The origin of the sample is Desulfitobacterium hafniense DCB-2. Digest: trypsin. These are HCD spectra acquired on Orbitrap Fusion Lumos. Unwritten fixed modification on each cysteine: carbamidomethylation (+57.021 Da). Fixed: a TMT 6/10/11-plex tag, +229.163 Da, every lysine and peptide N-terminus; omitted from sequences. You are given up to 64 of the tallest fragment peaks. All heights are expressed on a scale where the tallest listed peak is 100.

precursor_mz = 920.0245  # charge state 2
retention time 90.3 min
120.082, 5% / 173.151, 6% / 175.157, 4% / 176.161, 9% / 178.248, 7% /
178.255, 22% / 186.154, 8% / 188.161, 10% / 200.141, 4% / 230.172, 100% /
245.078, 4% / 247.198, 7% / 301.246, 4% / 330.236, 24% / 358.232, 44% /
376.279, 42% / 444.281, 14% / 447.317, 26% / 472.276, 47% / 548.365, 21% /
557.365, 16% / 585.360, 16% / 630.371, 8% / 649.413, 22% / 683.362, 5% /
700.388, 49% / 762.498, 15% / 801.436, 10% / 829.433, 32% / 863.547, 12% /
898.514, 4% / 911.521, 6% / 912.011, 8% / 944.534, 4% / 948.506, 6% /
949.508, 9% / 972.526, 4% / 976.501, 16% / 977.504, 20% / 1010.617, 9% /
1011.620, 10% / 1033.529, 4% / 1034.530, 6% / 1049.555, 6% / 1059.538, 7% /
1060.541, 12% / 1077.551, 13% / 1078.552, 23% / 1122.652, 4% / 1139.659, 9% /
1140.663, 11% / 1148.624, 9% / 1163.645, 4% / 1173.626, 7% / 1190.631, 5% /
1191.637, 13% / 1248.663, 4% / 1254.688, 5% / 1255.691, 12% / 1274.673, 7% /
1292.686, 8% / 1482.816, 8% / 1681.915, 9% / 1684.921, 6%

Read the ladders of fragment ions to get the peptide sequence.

Precursor neutral mass is 1838.034 Da (m/z 920.0245, charge state 2+).

Take water plus a proton (19.018) as the start and read the y series from the C-terminus:
y1 376.279: +357.261 = K(+229.16)
y2 447.317: +71.038 = A
y3 548.365: +101.048 = T
y4 649.413: +101.048 = T
y5 762.498: +113.085 = L/I
y6 863.547: +101.049 = T
y7 1010.617: +147.070 = F
y8 1139.659: +129.042 = E
y9 1254.688: +115.029 = D
Gap from the last y ion to MH+: 584.35 = a stretch of undetermined residues

Stepping through the b ions from the N-terminus, beginning from a proton (1.007):
b1 358.232: +357.225 = Q with the terminal +229.16
b2 472.276: +114.044 = N
b3 585.360: +113.084 = L/I
b4 700.388: +115.028 = D
b5 829.433: +129.045 = E
b6 976.501: +147.068 = F
b7 1077.551: +101.050 = T
b8 1190.631: +113.080 = L/I

With a calculated mass of 1838.019 Da, QNIDEFTLTTAK is the matched peptide. The mass differences alone cannot distinguish L from I.

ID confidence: very strong, 99%
Fragment assignments:
ion	m/z
y1	376.279
y2	447.317
y3	548.365
y4	649.413
y5	762.498
y6	863.547
y7	1010.617
y8	1139.659
y9	1254.688
b1	358.232
b2	472.276
b3	585.360
b4	700.388
b5	829.433
b6	976.501
b7	1077.551
b8	1190.631
b4-NH3	683.362
b7-H2O	1059.538
a1	330.236
a2	444.281
a3	557.365
a5	801.436
a6	948.506
a7	1049.555
int. DE	245.078
F immonium	120.082
intact tag	230.172
y7 13C	1011.620
y8 13C	1140.663